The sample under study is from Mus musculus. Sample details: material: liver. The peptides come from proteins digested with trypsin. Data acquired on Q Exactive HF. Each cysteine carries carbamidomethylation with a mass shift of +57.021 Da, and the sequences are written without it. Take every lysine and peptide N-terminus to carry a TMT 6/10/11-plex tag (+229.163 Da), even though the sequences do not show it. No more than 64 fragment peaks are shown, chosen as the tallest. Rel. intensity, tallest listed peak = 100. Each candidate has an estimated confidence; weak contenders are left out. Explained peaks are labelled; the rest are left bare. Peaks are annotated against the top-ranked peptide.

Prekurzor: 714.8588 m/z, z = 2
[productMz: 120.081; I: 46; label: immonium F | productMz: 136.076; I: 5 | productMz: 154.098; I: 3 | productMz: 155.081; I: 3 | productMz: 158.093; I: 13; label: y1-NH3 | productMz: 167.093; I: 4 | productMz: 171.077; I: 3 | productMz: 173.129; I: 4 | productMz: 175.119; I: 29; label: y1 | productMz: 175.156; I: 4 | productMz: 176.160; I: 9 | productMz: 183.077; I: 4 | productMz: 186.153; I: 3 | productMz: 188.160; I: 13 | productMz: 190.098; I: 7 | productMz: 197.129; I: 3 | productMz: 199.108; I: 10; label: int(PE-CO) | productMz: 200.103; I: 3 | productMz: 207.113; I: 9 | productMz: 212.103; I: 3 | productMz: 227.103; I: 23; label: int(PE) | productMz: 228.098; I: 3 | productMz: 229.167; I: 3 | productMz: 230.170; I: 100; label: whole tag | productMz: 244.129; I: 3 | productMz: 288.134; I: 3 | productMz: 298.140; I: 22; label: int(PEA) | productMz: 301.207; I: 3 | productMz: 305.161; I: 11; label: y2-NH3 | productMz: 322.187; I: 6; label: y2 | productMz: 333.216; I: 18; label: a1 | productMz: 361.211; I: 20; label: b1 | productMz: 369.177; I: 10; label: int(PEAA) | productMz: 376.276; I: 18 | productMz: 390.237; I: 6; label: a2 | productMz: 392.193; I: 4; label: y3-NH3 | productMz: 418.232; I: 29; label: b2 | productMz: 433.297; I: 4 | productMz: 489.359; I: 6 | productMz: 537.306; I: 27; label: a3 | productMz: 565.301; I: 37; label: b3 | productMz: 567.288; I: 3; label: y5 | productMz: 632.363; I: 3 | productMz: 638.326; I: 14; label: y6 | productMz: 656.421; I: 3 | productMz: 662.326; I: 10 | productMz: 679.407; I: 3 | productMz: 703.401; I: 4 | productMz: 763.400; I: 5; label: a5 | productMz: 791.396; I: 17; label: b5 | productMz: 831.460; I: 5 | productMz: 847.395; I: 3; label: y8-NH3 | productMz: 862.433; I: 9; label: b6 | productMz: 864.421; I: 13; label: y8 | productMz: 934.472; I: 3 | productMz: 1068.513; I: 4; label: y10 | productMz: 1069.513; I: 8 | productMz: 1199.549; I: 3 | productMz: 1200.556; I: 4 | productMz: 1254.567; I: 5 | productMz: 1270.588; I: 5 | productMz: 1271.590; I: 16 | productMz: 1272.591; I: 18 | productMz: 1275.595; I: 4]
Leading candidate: MGFPEAASSFR - 0.99
Modifications: only the fixed ones
Molecular formula: C61[13C]4H98N15[15N]O18S
Calculated mass: 1427.7070 Da
Precursor mass error: -2.8 ppm
Share of listed intensity explained: 69%
Bonds covered: 7 of 10
Protein's organism: Mus musculus
Stretches of unproven order: P4-E5, A7-S9